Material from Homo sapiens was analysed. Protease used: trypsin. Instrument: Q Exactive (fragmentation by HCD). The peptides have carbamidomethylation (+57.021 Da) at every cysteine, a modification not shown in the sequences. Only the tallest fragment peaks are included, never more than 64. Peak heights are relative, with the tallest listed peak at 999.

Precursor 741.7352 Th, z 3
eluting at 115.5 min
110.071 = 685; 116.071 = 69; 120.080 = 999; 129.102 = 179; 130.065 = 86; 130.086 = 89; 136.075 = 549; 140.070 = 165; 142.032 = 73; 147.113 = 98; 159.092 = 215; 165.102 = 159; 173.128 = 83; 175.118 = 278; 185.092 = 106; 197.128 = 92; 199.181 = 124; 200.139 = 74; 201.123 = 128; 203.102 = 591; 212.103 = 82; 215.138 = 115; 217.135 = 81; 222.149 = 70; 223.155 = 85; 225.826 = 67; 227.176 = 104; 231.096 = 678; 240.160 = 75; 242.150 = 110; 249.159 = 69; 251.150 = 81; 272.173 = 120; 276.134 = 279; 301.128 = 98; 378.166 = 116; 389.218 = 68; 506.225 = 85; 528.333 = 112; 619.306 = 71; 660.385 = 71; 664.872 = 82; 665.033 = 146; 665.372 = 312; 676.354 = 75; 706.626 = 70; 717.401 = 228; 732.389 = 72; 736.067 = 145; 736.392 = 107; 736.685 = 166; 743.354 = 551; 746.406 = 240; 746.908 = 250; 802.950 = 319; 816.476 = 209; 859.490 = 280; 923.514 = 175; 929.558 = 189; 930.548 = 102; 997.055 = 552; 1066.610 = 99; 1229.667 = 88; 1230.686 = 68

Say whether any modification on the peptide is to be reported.
No.

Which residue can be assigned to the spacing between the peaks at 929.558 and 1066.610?
A residue mass of 137.059, that of histidine (H), matches the observed gap of 137.052.

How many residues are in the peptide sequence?
18 residues in total.

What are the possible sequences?
TEFQLLYVYHLVGPFLQR - 99%

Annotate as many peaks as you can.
[(110.071, "imm H"), (120.080, "imm F"), (136.075, "imm Y"), (175.118, "y1+"), (199.181, "internal LL-CO"), (203.102, "a2+"), (223.155, "internal HL-CO"), (227.176, "internal LL"), (231.096, "b2+"), (242.150, "internal QL"), (251.150, "internal HL"), (276.134, "internal FQ"), (301.128, "internal YH"), (378.166, "b3+"), (389.218, "internal FQL"), (506.225, "b4+"), (619.306, "b5+"), (660.385, "y5+"), (664.872, "y11++"), (665.033, "y16+++"), (665.372, "y16+++ isotope"), (717.401, "y6+"), (732.389, "b6+"), (736.067, "parent-NH3+++"), (746.406, "y12++"), (746.908, "y12++ isotope"), (802.950, "y13++"), (816.476, "y7+"), (859.490, "y14++"), (923.514, "y15++"), (929.558, "y8+"), (997.055, "y16++"), (1066.610, "y9+"), (1229.667, "y10+")]